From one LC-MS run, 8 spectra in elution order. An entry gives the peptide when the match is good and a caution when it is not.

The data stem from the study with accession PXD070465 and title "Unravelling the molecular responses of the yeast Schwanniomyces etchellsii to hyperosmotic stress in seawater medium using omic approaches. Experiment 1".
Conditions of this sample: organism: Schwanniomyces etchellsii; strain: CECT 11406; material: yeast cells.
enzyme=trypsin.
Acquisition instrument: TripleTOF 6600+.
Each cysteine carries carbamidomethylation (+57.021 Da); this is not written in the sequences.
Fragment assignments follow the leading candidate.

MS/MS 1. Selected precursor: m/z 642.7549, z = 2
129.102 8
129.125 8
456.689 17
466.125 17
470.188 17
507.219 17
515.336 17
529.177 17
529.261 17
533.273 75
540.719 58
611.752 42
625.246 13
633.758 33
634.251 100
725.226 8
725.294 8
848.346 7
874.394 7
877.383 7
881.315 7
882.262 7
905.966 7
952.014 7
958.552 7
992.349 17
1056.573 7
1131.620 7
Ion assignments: -
Peptide call: no reliable match
Measured neutral mass: 1283.495 Da

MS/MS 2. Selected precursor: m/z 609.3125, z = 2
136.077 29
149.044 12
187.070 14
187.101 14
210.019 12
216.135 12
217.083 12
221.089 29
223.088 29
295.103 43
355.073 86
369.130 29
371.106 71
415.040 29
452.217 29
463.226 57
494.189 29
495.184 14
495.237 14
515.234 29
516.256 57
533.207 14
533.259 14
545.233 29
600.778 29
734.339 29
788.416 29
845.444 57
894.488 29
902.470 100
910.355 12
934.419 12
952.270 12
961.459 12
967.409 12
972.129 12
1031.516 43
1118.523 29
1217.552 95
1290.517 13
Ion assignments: 788.416: y8, 845.444: y9 +G, 902.470: y10 +G, 1031.516: y11 +E, 516.256: y11²⁺, 1118.523: y12 +S
Peptide call: VSEGGANLSAGQK (possible)
Measured neutral mass: 1216.610 Da

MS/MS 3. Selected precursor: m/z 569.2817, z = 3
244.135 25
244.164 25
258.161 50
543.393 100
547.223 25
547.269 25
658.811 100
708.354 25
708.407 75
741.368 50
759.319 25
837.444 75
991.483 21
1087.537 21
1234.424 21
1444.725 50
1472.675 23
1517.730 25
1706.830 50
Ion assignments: -
Peptide call: no reliable match
Measured neutral mass: 1704.823 Da

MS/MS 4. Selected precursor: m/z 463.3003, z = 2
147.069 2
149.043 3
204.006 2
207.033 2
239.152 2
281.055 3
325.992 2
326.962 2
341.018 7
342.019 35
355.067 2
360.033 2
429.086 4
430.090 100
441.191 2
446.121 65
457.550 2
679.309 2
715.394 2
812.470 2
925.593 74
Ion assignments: 925.593: parent
Peptide call: KVAPKLNR (unlikely)
Measured neutral mass: 924.586 Da

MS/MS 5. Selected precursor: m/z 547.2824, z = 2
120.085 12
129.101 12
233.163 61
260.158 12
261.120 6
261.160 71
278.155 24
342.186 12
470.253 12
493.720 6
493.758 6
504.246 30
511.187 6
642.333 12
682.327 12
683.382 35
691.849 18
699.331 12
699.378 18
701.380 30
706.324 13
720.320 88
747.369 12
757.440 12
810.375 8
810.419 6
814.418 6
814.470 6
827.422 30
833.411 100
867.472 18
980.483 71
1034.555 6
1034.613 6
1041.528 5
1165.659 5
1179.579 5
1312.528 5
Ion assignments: 278.155: y2 +MK, 504.246: y4 +PE, 720.320: y6 +SE, 833.411: y7 +I, 980.483: y8 +F, 261.160: b2 +IF, 233.163: a2
Peptide call: IFISEPEMK (probable)
Molecular formula: C50H80N10O15S
Monoisotopic mass: 1092.5525 Da
Intensity explained: 55%
Measured neutral mass: 1092.550 Da

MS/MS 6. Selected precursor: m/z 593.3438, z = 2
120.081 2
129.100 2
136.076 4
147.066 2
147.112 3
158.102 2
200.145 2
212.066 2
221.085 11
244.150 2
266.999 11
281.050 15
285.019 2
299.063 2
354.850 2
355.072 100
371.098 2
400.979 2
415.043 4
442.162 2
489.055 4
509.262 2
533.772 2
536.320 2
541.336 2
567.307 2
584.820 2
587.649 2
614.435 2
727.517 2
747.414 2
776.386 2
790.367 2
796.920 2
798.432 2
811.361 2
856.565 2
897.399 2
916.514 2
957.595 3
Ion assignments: 147.112: y1 +K, 614.435: y5, 727.517: y6 +L, 856.565: y7 +E, 957.595: y8 +T, 536.320: y9²⁺ +N, 798.432: b7, 212.066: b2-NH3, 442.162: b4-NH3
Peptide call: NNTELLLQIK (probable)
Molecular formula: C52H92N14O17
Monoisotopic mass: 1184.6765 Da
Intensity explained: 8%
Measured neutral mass: 1184.673 Da

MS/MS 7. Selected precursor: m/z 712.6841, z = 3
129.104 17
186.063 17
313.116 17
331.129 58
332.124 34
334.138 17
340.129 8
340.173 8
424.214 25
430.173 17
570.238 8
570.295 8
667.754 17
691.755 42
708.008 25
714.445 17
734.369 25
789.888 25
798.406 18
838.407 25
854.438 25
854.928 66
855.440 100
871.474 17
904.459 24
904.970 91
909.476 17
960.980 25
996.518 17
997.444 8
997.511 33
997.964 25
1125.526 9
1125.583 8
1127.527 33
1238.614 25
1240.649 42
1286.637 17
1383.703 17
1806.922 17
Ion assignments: -
Peptide call: no confident match
Measured neutral mass: 2135.030 Da

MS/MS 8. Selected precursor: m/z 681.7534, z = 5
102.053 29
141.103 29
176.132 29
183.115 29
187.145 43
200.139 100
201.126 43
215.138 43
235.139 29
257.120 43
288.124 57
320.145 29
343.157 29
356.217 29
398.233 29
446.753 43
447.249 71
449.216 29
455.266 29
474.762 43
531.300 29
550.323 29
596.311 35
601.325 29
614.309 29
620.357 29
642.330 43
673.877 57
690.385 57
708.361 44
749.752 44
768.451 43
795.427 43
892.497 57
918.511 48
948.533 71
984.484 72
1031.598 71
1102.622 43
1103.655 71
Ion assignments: 601.325: y5, 795.427: y7 +PP, 892.497: y8 +P, 446.753: y8²⁺, 614.309: b6, 596.311: b6-H2O, 200.139: a2, 102.053: imm(E)
Peptide call: NIGETVSESIELLVNEYHDKKNPPPPTLDR (possible)
Measured neutral mass: 3403.731 Da